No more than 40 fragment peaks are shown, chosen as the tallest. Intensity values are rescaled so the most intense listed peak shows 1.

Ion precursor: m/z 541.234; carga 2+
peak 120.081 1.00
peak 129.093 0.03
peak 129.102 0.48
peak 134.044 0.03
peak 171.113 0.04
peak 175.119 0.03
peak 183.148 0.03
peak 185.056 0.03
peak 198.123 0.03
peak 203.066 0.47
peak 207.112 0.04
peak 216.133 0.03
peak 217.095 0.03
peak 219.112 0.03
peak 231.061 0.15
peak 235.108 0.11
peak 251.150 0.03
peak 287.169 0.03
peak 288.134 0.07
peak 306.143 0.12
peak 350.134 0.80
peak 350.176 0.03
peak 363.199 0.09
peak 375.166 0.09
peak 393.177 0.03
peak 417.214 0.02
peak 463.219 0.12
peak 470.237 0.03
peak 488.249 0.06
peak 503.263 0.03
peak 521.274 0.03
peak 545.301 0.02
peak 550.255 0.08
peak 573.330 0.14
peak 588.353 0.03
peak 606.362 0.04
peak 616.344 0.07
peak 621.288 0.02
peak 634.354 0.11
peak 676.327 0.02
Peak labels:
134.044	y1
216.133	b2
363.199	b3
521.274	b5
634.354	b6
203.066	y2-H3PO4
350.134	y3-H3PO4
463.219	y4-H3PO4
621.288	y6-H3PO4
198.123	b2-H2O
417.214	b4-NH3
503.263	b5-H2O
616.344	b6-H2O
606.362	a6
207.112	internal SF-CO
217.095	internal SF-H2O
219.112	internal FA
235.108	internal SF
288.134	internal SFA-H2O
306.143	internal SFA
393.177	internal SFAS
120.081	immonium F
Sequences that fit: {"KSFASLFS[Phospho]D": "confident"}
Chemical formula: C46H69N10O18P
Bond coverage: 5 of 8
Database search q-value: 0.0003
Observed mass: 1080.453 Da
Residues the ladder does not order: K1-S2, A4-S5, F7-S8

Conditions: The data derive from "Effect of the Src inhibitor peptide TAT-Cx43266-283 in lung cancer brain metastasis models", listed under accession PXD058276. The sample was sourced from Mus musculus. The proteins had been digested by trypsin. Recorded on Q Exactive.